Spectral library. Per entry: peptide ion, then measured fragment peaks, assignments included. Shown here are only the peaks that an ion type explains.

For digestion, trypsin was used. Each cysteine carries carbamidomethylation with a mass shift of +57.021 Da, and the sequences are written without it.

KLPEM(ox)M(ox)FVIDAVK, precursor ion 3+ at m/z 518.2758
129.102=10000 <y1-18>
120.081=6372 <imm. F>
545.328=5029 <y5>
147.112=3289 <y1>
644.396=2866 <y6>
432.244=2349 <y4>
374.137=2307 <int(PEM(ox))>
300.154=2247 <int(IDA)>
317.217=2135 <y3>
308.161=1992 <b5^2>
130.086=1698 <y1-17>
791.465=1608 <y7>
242.186=1570 <b2>
615.316=1371 <b5>
521.172=1240 <int(PEM(ox)M(ox))>
624.319=1221 <y11-64^2>
246.181=1213 <y2>
399.225=1144 <int(VIDA)>
762.352=1143 <b6>
468.279=949 <b4>
381.679=872 <b6^2>
656.319=739 <y11^2>
909.415=656 <b7>
328.186=534 <int(VID)>
224.175=520 <b2-18>
Match confidence: 99%